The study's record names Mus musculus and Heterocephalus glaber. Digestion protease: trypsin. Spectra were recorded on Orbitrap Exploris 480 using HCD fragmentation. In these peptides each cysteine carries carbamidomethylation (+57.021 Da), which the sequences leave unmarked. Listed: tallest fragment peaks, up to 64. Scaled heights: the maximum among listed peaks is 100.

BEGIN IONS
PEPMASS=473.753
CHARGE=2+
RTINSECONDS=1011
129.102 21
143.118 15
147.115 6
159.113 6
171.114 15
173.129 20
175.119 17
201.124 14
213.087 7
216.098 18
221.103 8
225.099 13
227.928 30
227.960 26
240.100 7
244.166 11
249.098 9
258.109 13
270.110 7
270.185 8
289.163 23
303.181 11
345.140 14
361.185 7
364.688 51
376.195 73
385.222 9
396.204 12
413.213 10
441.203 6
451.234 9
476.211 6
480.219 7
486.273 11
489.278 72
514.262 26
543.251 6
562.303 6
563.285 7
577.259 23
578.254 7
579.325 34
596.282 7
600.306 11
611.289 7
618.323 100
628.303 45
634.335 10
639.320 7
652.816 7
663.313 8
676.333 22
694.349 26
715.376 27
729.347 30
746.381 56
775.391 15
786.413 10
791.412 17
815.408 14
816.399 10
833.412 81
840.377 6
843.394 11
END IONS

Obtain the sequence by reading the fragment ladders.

The precursor appears at m/z 473.753 with charge 2+; its neutral mass is 945.491 Da.

Here is the y series, read from the C-terminus and starting from water plus a proton (19.018):
y1 175.119: +156.101 = R
y ion 289.163: +114.044 = a mass that would fit N, or G + G
y ion 376.195: +87.032 = S
y ion 489.278: +113.083 = L/I
y ion 618.323: +129.045 = E
y ion 746.381: +128.058 = Q
y ion 833.412: +87.031 = S
From the last y ion to the intact peptide (MH+): 113.09 = L/I

These singly charged ions give only part of the sequence: LSQELS<114.044>R. Each L may be isoleucine.

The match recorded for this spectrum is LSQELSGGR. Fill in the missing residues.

GG weighs 114.043, for the gap of 114.044.
The peptide's calculated mass is 945.488 Da.

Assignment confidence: 99%
Peaks accounted for:
| m/z | ion |
|---|---|
| 173.129 | a2 |
| 175.119 | y1 |
| 201.124 | b2 |
| 216.098 | int SQ |
| 240.100 | int QE-18 |
| 258.109 | int QE |
| 289.163 | y3 |
| 345.140 | int SQE |
| 364.688 | y7-18^2 |
| 376.195 | y4 |
| 441.203 | b4-17 |
| 489.278 | y5 |
| 600.306 | y6-18 |
| 618.323 | y6 |
| 729.347 | y7-17 |
| 746.381 | y7 |
| 815.408 | y8-18 |
| 833.412 | y8 |